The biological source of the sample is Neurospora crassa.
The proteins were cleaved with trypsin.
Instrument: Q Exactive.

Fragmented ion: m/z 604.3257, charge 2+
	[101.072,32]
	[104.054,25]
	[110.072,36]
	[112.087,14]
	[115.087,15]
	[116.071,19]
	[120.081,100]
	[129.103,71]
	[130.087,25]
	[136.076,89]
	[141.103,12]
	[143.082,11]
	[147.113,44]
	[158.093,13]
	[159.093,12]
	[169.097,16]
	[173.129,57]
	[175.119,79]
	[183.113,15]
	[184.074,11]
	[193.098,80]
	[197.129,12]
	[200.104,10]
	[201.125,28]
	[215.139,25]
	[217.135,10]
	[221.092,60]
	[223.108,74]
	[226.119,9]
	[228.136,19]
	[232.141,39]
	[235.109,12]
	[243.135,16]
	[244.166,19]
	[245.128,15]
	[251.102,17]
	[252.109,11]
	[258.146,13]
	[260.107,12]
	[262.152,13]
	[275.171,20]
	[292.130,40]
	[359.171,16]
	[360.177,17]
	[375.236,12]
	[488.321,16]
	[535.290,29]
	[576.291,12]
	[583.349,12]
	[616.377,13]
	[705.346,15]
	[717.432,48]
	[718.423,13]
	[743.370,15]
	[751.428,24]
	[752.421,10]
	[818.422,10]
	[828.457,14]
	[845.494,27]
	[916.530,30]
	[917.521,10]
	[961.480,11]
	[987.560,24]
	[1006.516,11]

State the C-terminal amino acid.
Residue: arginine (R).

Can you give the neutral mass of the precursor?
1206.637 Da, the result of (m/z minus 1.00728) times 2.

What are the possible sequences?
  GYAAQTQLLSR | very high

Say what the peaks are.
Imm-Q 101.072
Imm-R-17 112.087
Imm-Y 136.076
y(1)-17 158.093
y(1) 175.119
a(2) 193.098
b(2) 221.092
y(2)-17 245.128
y(2) 262.152
b(3) 292.130
y(3) 375.236
y(4) 488.321
y(5) 616.377
y(6) 717.432
y(7)-17 828.457
y(7) 845.494
y(8) 916.530
y(9) 987.560